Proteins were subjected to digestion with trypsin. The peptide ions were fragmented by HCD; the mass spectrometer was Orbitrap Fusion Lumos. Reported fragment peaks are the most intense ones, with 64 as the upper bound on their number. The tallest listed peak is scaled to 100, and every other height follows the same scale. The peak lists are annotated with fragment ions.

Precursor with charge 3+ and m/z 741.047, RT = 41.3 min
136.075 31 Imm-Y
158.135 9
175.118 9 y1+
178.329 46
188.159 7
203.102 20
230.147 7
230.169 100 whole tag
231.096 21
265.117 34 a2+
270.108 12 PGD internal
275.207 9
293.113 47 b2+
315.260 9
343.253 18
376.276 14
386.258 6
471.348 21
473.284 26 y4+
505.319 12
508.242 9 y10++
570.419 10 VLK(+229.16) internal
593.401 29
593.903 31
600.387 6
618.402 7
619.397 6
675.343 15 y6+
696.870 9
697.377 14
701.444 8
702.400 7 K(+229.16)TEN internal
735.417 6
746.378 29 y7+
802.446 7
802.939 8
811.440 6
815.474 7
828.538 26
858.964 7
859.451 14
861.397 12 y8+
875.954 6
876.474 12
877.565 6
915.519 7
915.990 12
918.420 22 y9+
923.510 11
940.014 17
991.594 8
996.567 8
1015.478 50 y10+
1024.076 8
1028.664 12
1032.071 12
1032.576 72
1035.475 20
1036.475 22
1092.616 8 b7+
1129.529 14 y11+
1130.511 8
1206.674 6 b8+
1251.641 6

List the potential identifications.
YEVLK(+229.16)TENPGDASDLQGR
P(correct): 99%